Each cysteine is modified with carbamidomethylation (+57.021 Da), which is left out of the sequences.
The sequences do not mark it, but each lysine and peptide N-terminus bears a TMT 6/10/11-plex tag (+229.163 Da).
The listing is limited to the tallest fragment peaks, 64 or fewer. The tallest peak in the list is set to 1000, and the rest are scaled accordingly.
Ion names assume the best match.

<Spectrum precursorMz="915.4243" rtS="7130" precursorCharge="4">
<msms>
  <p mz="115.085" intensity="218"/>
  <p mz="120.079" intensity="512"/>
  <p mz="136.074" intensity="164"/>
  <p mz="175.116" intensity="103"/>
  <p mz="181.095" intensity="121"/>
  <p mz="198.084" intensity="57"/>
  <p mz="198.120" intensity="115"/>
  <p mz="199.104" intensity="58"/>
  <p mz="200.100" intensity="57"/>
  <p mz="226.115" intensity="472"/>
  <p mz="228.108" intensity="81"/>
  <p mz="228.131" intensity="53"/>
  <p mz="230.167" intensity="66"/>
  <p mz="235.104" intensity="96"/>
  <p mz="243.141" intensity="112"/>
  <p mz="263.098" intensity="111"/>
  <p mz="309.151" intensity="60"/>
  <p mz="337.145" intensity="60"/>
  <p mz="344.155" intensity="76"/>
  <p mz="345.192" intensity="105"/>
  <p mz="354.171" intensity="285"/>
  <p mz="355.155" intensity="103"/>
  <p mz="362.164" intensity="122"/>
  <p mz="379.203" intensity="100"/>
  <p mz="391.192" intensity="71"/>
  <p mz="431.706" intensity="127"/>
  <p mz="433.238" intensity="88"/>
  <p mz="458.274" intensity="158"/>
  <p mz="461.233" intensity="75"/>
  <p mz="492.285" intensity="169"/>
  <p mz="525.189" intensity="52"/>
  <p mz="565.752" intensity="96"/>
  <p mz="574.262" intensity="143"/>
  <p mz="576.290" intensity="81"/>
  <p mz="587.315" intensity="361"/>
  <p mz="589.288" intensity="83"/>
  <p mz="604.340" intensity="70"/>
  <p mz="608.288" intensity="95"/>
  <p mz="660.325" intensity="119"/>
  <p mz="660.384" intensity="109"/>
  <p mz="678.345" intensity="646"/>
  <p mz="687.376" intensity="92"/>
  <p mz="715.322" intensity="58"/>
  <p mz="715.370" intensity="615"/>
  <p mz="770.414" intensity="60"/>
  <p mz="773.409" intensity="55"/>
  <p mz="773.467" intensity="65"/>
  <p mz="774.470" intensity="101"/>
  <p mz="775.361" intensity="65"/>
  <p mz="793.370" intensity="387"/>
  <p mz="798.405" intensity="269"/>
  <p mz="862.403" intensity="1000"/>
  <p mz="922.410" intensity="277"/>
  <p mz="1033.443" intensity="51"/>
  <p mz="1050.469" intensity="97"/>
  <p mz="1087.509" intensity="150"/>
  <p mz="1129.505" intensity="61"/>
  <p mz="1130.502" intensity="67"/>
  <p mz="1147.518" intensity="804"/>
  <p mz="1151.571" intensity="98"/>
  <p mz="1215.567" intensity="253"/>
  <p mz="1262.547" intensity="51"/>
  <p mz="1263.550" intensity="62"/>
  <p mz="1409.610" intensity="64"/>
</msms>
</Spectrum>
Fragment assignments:
862.403	b(5)
1147.518	y(10)
678.345	y(6)
715.370	b(4)
120.079	imm. F
226.115	PQ internal
793.370	y(7)
587.315	b(3)
354.171	PQQ internal
922.410	y(8)
798.405	b(5)-CH4SO
1215.567	b(8)
492.285	y(4)
136.074	imm. Y
458.274	b(2)
1087.509	b(7)
574.262	y(10)++
362.164	PTY internal
181.095	PT-H2O internal
660.325	PTYVQA internal
198.120	PQ-CO internal
263.098	FD internal
345.192	b(1)
355.155	PQE internal
175.116	y(1)
379.203	y(3)
1151.571	b(8)-CH4SO
1050.469	y(9)
565.752	y(10)-NH3++
235.104	FD-CO internal
687.376	a(4)
589.288	PTYVQ internal
344.155	PTY-H2O internal
461.233	PTYV internal
391.192	YVQ internal
1130.502	y(10)-NH3
230.167	cleaved tag
775.361	y(7)-H2O
1409.610	y(12)
1263.550	y(11) M+1
1129.505	y(10)-H2O
337.145	PQE-H2O internal
199.104	PT internal
200.100	QA internal
228.131	VQ internal
525.189	FDFD internal
1033.443	y(9)-NH3
1262.547	y(11)
Sequences that fit:
- DIEQM(ox)PQQPTYVQALFDFDPQEDGELGFR | confident
Modified residues: oxidation on M5; Chemical formula: C160[13C]4H241N38[15N]O54S; Theoretical neutral mass: 3657.7136 Da; Backbone bonds with an ion: 17 of 28; From protein: Growth factor receptor-bound protein 2 (Grb2, Q60631); Location: 150-178; Measured neutral mass: 3657.668 Da; Residues whose order the peaks leave open: P6-Q7, P9-D17, G24-E25, G27-F28

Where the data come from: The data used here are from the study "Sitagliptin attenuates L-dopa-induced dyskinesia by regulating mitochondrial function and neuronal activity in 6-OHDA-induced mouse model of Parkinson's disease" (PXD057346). This sample is of Mus musculus origin. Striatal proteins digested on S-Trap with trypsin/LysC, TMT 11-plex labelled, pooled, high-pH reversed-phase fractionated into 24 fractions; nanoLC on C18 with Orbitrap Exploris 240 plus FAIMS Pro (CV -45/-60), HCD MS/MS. Sample conditions: run type: fraction series; material: striatum; mixed conditions: vehicle + L-dopa and sitagliptin + L-dopa; fraction: fraction 11. Proteins were cut into peptides with trypsin. Acquisition details: instrument Orbitrap Exploris 240, fragmentation HCD.